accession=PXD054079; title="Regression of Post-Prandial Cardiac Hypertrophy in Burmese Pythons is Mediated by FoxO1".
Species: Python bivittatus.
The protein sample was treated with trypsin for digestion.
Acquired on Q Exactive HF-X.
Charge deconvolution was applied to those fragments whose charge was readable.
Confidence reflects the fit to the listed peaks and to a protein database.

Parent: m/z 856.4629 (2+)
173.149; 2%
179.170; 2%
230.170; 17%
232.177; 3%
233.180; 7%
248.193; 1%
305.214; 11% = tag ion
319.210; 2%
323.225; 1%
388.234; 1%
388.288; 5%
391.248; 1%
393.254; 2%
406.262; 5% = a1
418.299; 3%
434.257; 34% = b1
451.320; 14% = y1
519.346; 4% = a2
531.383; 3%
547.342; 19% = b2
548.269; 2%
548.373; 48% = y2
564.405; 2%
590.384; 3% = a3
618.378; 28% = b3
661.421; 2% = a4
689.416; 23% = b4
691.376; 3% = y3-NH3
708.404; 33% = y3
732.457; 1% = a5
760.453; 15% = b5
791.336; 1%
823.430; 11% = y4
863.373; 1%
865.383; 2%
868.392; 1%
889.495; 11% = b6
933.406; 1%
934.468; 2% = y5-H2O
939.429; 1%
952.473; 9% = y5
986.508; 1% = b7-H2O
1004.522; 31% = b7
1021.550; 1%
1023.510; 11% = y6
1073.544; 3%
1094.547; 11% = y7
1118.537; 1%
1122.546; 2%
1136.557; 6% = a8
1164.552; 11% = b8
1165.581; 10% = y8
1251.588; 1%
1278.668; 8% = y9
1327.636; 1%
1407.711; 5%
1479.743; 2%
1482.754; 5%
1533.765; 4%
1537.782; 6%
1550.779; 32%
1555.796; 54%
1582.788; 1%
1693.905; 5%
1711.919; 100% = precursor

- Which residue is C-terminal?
  Lysine, i.e. K.

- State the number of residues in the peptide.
  The peptide is 10 residues long.

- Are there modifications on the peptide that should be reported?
  Yes, record a TMTpro tag on the N-terminus, carbamidomethylation on C8 and a TMTpro tag on K10.

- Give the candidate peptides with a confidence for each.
  [TMTpro]-ELAAAEDC[Carbamidomethyl]PK[TMTpro] - secure

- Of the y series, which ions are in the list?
  y1, y2, y3, y4, y5, y6, y7, y8 and y9.

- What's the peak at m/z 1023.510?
  Ion: y6. m/z: 1023.510. Corresponds to the last 6 residues (AEDCPK), charge 1+.

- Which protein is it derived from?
  Phosphatidylinositol transfer protein beta isoform (LOC103050265, A0A9F3QVG6), residues 107 to 116.

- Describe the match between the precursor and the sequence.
  By calculation the m/z is 856.4627, which means an error of +0.3 ppm.